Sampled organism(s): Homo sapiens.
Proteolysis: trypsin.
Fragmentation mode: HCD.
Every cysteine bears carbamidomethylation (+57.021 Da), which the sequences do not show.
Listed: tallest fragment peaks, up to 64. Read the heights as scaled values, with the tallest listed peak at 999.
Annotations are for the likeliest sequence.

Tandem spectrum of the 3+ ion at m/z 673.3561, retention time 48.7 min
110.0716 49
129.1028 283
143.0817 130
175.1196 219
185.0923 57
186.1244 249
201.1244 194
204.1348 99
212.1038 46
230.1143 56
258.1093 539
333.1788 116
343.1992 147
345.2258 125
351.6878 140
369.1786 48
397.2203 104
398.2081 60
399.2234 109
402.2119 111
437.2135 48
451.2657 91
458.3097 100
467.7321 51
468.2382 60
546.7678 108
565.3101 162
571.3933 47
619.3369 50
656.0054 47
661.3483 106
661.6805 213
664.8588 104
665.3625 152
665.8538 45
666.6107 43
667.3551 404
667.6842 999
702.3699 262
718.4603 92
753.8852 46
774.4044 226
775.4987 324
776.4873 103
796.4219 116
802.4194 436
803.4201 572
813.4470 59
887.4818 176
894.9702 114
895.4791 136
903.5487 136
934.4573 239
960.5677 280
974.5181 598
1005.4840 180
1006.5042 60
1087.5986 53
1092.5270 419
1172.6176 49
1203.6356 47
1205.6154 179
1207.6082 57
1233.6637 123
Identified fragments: 175.1196 (y1 +R); 451.2657 (y3 +YL); 565.3101 (y4 +N); 702.3699 (y5 +H); 351.6878 (y5^2); 803.4201 (y6 +T); 402.2119 (y6^2); 934.4573 (y7 +M); 467.7321 (y7^2); 1005.4840 (y8 +A); 1092.5270 (y9 +S); 546.7678 (y9^2); 1205.6154 (y10 +I); 753.8852 (y13^2 +STI); 802.4194 (y14^2 +P); 894.9702 (y16^2 +GK); 230.1143 (b2 +QT); 813.4470 (b8); 212.1038 (b2-H2O); 397.2203 (b4-H2O); 398.2081 (b4-NH3); 796.4219 (b8-NH3); 667.3551 (precursor-H2O^3); 667.6842 (precursor-NH3^3); 185.0923 (PS internal); 186.1244 (GK internal); 201.1244 (IS internal); 399.2234 (PSTI internal); 110.0716 (immonium H); 468.2382 (y7^2 iso1); 895.4791 (y16^2 iso1)
Rank 1: QTGKPSTIISAMTHNYLR
Match probability: 99%
Could also be: nothing close
Calculated mass: 2017.0415 Da | Measured neutral mass: 2017.046 Da